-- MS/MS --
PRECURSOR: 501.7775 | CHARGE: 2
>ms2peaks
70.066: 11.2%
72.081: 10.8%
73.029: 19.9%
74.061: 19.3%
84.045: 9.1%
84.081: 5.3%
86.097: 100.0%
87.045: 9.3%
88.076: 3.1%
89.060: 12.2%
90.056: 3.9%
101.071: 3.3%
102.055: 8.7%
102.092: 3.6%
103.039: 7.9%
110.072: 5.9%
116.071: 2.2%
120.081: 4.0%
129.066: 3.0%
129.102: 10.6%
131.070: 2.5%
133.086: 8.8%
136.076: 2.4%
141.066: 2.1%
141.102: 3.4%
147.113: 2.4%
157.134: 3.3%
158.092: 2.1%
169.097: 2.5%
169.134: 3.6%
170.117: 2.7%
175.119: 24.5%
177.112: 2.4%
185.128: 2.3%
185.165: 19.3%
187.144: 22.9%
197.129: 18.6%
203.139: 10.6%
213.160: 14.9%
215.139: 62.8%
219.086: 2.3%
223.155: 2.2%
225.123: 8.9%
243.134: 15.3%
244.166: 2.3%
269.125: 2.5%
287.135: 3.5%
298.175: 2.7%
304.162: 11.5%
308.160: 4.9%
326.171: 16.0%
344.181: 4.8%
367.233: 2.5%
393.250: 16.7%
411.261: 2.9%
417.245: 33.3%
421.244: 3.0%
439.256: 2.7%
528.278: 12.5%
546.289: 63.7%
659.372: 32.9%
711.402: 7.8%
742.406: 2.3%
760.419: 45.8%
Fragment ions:
  74.061 immonium T
  84.045 immonium E-H2O
  86.097 immonium L/I
  102.055 a1
  158.092 y1-NH3
  175.119 y1
  215.139 a2
  225.123 b2-H2O
  243.134 b2
  287.135 y2-NH3
  304.162 y2
  326.171 b3-H2O
  344.181 b3
  417.245 y3
  439.256 b4-H2O
  528.278 y4-H2O
  546.289 y4
  659.372 y5
  742.406 y6-H2O
  760.419 y6
Leading candidate: ELTLEIER
Match confidence: 0.99
Mass error: +1.1 ppm; Matched intensity: 62%; Bond coverage: 6 of 7; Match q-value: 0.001; Precursor neutral mass: 1001.540 Da; Residues the ladder does not order: E1-L2

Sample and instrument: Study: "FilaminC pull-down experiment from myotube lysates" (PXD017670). The study's record names Homo sapiens and Mus musculus. Conditions of this sample: strain: C2 myotubes; material: myotube lysate pull-down eluate (gel band). For digestion, trypsin was used. Mass spectrometer: Q Exactive. The software merged each recognised isotope cluster into one peak at charge 1.